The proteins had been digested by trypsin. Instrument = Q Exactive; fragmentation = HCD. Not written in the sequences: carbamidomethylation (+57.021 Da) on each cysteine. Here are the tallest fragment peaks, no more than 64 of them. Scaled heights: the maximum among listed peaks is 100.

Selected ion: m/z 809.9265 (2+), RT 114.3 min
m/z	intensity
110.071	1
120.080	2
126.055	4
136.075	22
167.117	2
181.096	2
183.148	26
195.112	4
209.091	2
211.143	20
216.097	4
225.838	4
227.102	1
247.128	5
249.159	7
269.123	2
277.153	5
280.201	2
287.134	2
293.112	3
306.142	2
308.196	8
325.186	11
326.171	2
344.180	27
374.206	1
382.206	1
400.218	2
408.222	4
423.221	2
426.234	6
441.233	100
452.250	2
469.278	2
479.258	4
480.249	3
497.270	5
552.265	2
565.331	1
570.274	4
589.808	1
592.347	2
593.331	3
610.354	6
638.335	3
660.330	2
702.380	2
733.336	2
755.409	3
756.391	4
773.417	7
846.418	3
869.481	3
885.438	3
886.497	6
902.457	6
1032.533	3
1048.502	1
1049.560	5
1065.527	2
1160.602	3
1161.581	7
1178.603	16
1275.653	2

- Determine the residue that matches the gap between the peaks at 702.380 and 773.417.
  Difference 71.037, in line with alanine (A) (residue mass 71.037).

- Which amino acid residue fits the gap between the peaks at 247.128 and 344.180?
  Subtraction gives 97.052, which matches the residue mass of proline (P) (97.053).

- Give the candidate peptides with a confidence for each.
  YLPLNTALYEPPLD (fairly high)

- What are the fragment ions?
  136.08 -> Imm-Y | 167.12 -> internal PP-28 | 183.15 -> internal LP-28 | 195.11 -> internal PP | 209.09 -> internal EP-18 | 211.14 -> internal LP | 216.10 -> internal NT | 227.10 -> internal EP | 247.13 -> y2 | 249.16 -> a2 | 269.12 -> internal NTA-18 | 277.15 -> b2 | 287.13 -> internal NTA | 293.11 -> internal YE | 308.20 -> internal PPL | 325.19 -> internal PLN | 326.17 -> y3-18 | 344.18 -> y3 | 374.21 -> b3 | 400.22 -> internal LNTA | 423.22 -> y4-18 | 426.23 -> internal PLNT | 441.23 -> y4 | 469.28 -> b4-18 | 497.27 -> internal PLNTA | 552.27 -> y5-18 | 570.27 -> y5 | 610.35 -> internal PLNTAL | 702.38 -> b6 | 733.34 -> y6 | 755.41 -> b7-18 | 756.39 -> b7-17 | 773.42 -> b7 | 846.42 -> y7 | 886.50 -> b8 | 1032.53 -> b9-17 | 1049.56 -> b9 | 1160.60 -> b10-18 | 1161.58 -> b10-17 | 1178.60 -> b10 | 1275.65 -> b11

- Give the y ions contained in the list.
  y2, y3, y4, y5, y6 and y7.